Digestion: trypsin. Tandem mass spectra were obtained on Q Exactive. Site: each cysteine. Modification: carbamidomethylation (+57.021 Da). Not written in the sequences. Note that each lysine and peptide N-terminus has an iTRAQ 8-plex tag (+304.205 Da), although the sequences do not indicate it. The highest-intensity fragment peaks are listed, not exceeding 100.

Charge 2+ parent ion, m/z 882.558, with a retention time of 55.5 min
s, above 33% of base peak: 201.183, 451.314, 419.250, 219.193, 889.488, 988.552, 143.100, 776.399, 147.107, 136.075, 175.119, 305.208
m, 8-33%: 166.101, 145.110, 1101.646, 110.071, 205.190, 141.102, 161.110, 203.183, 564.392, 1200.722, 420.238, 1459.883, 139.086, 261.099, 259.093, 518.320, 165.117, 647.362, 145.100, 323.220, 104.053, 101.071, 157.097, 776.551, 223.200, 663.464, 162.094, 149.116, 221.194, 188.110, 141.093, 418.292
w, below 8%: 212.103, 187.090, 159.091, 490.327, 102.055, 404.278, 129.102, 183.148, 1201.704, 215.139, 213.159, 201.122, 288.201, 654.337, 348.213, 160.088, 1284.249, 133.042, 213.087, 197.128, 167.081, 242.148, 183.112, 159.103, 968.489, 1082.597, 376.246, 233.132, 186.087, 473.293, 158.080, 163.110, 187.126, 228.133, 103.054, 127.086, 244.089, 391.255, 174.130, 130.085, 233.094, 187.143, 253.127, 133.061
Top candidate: NVEELVIVLK (confidence 99%)
Mods: only the fixed ones
Chemical formula: C67[13C]14H142N18[15N]2O22
Theoretical neutral mass: 1763.1018 Da
Matched intensity: 31%
Bonds covered: 9 of 9
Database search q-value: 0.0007
Fragment assignments: 451.31 y1; 419.25 b1; 889.49 b5; 988.55 b6; 776.40 b4; 305.21 cleaved tag; 1101.65 b7; 564.39 y2; 1200.72 b8; 518.32 b2; 647.36 b3; 776.55 y4; 663.46 y3; 490.33 a2; 102.06 immonium E; 391.26 a1